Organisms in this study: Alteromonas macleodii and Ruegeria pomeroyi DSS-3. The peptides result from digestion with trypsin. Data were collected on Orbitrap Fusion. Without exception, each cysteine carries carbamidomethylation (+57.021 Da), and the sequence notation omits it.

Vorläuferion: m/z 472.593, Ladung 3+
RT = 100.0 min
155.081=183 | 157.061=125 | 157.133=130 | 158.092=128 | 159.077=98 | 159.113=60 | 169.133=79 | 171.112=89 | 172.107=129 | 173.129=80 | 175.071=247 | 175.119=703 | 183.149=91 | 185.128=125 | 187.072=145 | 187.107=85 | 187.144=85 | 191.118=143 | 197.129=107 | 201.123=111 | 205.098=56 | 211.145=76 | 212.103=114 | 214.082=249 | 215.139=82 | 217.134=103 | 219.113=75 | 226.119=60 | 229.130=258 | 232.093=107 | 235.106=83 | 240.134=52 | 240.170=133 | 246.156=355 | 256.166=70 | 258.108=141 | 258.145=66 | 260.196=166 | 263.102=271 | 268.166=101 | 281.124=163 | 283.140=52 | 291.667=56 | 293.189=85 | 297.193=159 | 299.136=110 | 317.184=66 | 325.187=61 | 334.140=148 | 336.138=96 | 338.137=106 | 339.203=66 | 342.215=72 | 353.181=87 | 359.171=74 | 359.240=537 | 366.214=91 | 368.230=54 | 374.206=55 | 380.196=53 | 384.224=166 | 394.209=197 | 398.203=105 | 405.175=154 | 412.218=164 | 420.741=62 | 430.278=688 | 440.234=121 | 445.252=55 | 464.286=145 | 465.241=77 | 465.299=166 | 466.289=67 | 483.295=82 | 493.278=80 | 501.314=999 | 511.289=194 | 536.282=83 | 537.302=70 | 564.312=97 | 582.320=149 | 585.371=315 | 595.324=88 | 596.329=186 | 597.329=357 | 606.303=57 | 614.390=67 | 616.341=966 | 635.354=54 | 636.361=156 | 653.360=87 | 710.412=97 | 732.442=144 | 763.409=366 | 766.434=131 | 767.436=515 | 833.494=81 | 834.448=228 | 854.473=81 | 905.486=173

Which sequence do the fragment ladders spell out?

The precursor is at m/z 472.593, its charge is 3+, and its neutral mass is 1414.757 Da.

y ions in order from the C-terminus, measured from water plus a proton (19.018):
y1 175.119: +156.101 = R
y2 246.156: +71.037 = A
y3 359.240: +113.084 = L/I
y4 430.278: +71.038 = A
y5 501.314: +71.036 = A
y6 616.341: +115.027 = D
y7 763.409: +147.068 = F
y8 834.448: +71.039 = A
y9 905.486: +71.038 = A
Gap from the last y ion to MH+: 510.28 = an unresolved gap

b series, read from the N-terminus, beginning at a proton (1.007):
b2 187.107: +186.100 = a gap consistent with S + V
b ion 398.203: +211.096 = a gap consistent with N + P
b ion 511.289: +113.086 = L/I
b ion 582.320: +71.031 = A
b ion 653.360: +71.040 = A

That gives [186.100 Da][211.096 Da]LAAFDAALAR; these steps do not settle the rest. L stands for leucine or isoleucine, which have the same mass.

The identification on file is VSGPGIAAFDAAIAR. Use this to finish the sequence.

- VS: calculated 186.100, observed 186.100
- GPG: calculated 211.096, observed 211.096
The peptide's calculated mass is 1414.757 Da.

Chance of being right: 0.99
Peak annotations:
m/z 175.119: y1
m/z 246.156: y2
m/z 359.240: y3
m/z 430.278: y4
m/z 501.314: y5
m/z 616.341: y6
m/z 763.409: y7
m/z 834.448: y8
m/z 905.486: y9
m/z 187.107: b2
m/z 398.203: b5
m/z 511.289: b6
m/z 582.320: b7
m/z 653.360: b8
m/z 158.092: y1-NH3
m/z 229.130: y2-NH3
m/z 342.215: y3-NH3
m/z 226.119: b3-H2O
m/z 380.196: b5-H2O
m/z 493.278: b6-H2O
m/z 564.312: b7-H2O
m/z 635.354: b8-H2O
m/z 159.113: a2
m/z 483.295: a6
m/z 155.081: internal-GP
m/z 157.133: internal-IA-CO
m/z 159.077: internal-DA-CO
m/z 171.112: internal-GI
m/z 185.128: internal-IA
m/z 187.072: internal-DA
m/z 191.118: internal-AF-CO
m/z 212.103: internal-GPG
m/z 219.113: internal-AF
m/z 235.106: internal-FD-CO
m/z 256.166: internal-IAA
m/z 258.108: internal-DAA
m/z 263.102: internal-FD
m/z 268.166: internal-PGI
m/z 299.136: internal-SGPG
m/z 325.187: internal-GPGI
m/z 334.140: internal-AFD
m/z 339.203: internal-PGIA
m/z 405.175: internal-AAFD